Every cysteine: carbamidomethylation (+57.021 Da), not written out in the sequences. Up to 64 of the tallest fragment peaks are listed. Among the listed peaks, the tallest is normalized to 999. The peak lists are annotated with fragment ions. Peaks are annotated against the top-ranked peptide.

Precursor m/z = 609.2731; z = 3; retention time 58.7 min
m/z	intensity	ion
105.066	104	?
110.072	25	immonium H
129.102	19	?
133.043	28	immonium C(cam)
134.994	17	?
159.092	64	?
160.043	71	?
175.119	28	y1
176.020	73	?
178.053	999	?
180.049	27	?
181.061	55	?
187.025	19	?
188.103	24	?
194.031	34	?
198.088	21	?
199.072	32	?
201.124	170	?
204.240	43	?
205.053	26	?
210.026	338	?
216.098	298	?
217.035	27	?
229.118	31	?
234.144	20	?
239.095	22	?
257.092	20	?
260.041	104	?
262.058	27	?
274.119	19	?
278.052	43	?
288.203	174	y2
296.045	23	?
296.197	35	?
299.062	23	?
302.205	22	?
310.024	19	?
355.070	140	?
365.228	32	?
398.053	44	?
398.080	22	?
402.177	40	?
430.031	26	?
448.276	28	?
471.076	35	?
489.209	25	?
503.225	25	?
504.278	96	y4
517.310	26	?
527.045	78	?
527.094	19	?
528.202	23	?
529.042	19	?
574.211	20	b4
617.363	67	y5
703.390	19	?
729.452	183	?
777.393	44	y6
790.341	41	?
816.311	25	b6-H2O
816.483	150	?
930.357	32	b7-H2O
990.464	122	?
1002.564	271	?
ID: ECFHPYNTCITDLR
Est. probability: 90%
Competing matches: none
Modified residues: only the fixed ones; Explained intensity: 11%; Bond coverage: 6 of 13; Source protein: N-acylneuraminate-9-phosphatase (NANP, Q8TBE9); Protein's organism: Homo sapiens; Measured neutral mass: 1824.797 Da; Residues the ladder does not order: E1-H4, P5-T8, T11-D12
Further peaks fit a co-eluting peptide: SQWSPALTISK, charge 2, m/z 609.33; its peaks: 216.098 = b2, 234.144 = y2, 402.177 = b3, 448.276 = y4, 489.209 = b4, 729.452 = y7, 816.483 = y8, 1002.564 = y9

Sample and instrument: Organism(s): Homo sapiens. Experimental condition: strain: NB4; material: cells; extract: neutravidin pulldown of biotinylated proteins; method: BioID, label-free DDA, Q Exactive HF-X. The protease used was trypsin. Fragmentation was carried out by HCD.